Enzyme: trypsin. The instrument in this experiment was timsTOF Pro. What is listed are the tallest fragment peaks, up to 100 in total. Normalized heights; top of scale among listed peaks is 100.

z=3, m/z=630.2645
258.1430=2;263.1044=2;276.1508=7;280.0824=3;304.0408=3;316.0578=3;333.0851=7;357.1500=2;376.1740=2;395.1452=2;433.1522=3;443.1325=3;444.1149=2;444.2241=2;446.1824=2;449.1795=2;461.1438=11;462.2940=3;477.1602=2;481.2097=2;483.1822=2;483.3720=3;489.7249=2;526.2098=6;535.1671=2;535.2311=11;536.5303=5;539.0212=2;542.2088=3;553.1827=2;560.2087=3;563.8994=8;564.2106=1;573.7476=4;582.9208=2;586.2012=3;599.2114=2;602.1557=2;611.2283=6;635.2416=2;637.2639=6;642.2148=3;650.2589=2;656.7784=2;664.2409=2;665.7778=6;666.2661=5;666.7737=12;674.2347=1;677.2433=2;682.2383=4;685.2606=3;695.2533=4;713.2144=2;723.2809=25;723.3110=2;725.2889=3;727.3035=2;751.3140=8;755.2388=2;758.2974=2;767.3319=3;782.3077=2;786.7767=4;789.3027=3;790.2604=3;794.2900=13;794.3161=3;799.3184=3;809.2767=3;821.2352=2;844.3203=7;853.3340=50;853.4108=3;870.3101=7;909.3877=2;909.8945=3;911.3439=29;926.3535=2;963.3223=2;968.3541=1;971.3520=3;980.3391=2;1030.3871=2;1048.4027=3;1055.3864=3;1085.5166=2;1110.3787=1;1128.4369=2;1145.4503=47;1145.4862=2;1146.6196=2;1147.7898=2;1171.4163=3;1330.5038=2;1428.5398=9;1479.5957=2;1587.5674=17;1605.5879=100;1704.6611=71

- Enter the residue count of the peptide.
  Peptide length = 17 residues.

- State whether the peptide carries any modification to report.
  The answer is yes: carbamidomethylation on C4 and carbamidomethylation on C10.

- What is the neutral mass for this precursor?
  1887.772 Da, obtained as 3 × (m/z − 1.00728).

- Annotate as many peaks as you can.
  276.15,y2 +EK
535.23,y5 +GSD
650.26,y6 +D
751.31,y7 +T
911.34,y8 +C(+57.02)
1048.40,y9 +H
1145.45,y10 +P
637.26,y11^2+ +Q
665.78,y12^2+ +G
723.28,y13^2+ +D
1605.59,y14 +C(+57.02)
1704.66,y15 +V
909.39,y16^2+ +L
444.22,b4
489.72,b9^2+
258.14,y2-H2O
1030.39,y9-H2O
1128.44,y10-NH3
1428.54,y13-NH3
1587.57,y14-H2O
794.29,y14-H2O^2+
844.32,y15-NH3^2+
727.30,b7-NH3
481.21,b9-NH3^2+
333.09,int(C(+57.02)DG)
461.14,int(C(+57.02)DGQ)
909.89,y16^2+ 13C

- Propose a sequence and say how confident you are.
  #1 ALVC(+57.02)DGQPHC(+57.02)TDGSDEK | 0.99

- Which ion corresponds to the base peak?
  At m/z 1605.5879: y14, corresponding to the last 14 residues (CDGQPHCTDGSDEK), charge 1+.

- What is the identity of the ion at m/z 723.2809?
  The ion y13^2+ gives the peak at m/z 723.2809; it corresponds to the last 13 residues (DGQPHCTDGSDEK), charge 2+.